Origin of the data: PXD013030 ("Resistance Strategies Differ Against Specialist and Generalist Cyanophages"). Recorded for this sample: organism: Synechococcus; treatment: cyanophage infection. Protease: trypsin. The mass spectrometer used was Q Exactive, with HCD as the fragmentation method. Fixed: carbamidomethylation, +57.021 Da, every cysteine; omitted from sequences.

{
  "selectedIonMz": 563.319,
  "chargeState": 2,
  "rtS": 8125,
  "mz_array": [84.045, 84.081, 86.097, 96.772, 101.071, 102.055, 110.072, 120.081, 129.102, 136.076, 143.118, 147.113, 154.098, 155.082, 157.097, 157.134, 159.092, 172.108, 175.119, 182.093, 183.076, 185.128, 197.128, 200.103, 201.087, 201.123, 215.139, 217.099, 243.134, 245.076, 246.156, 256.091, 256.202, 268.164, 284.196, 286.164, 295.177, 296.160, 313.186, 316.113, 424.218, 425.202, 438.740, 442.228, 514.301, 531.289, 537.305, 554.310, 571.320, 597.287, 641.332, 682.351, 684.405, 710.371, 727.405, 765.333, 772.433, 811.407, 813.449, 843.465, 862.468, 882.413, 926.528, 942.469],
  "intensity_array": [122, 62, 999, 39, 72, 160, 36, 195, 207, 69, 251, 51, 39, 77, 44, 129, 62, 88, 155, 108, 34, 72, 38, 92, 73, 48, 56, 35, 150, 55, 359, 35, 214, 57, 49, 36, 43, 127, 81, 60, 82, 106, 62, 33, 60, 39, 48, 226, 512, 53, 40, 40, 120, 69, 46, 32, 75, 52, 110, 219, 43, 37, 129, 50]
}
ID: QALEIPLDAR
Certainty: 99%
Formula: C49H84N14O16; Explained intensity: 62%; Neutral mass: 1124.623 Da
Peak assignments:
175.12  y(1)
246.16  y(2)
571.32  y(5)
286.16  y(5)++
684.41  y(6)
813.45  y(7)
926.53  y(8)
200.10  b(2)
313.19  b(3)
442.23  b(4)
182.09  b(2)-H2O
183.08  b(2)-NH3
295.18  b(3)-H2O
296.16  b(3)-NH3
424.22  b(4)-H2O
425.20  b(4)-NH3
537.31  b(5)-H2O
862.47  b(8)-H2O
101.07  a(1)
172.11  a(2)
554.31  parent-H2O++
157.13  int AL-CO
185.13  int AL
215.14  int LE-CO
243.13  int LE
84.05  imm E-H2O
86.10  imm L/I
102.06  imm E